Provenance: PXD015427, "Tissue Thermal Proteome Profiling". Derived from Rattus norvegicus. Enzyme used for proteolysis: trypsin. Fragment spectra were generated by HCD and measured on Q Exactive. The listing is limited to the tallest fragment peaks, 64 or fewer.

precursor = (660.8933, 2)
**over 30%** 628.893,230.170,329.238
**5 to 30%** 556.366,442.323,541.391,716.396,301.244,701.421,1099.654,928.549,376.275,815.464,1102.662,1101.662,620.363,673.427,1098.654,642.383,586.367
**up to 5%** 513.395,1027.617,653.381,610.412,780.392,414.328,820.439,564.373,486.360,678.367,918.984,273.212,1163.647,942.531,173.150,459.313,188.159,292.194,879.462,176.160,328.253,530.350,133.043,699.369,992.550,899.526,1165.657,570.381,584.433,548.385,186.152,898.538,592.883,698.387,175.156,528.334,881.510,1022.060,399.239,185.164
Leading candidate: [+229.1629]-VLVC[+57.0215]PM[+15.9949]K[+229.1629] - firm
Mods: a TMT 6/10/11-plex tag on the N-terminus, carbamidomethylation on C4, oxidation on M6 and a TMT 6/10/11-plex tag on K7 | Molecular formula: C53[13C]8H107N11[15N]2O14S2 | Intensity explained: 77% | Cleavages seen: 5 of 6 | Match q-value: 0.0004 | Protein match: Retinoblastoma-binding protein 5 (Rbbp5, A6IC52) | Residues: 123-129 | Order not fixed by the main ion series: P5-M6
What each peak is: 133.043 = imm(C(cam)), 230.170 = tag ion, 301.244 = a1+, 329.238 = b1+, 376.275 = y1+, 414.328 = a2+, 442.323 = b2+, 459.313 = y2-CH4SO+, 513.395 = a3+, 541.391 = b3+, 556.366 = y3-CH4SO+, 620.363 = y3+, 628.893 = p-CH4SO++, 673.427 = a4+, 701.421 = b4+, 716.396 = y4-CH4SO+, 780.392 = y4+, 815.464 = y5-CH4SO+, 879.462 = y5+, 881.510 = b6-CH4SO+, 928.549 = y6-CH4SO+, 992.550 = y6+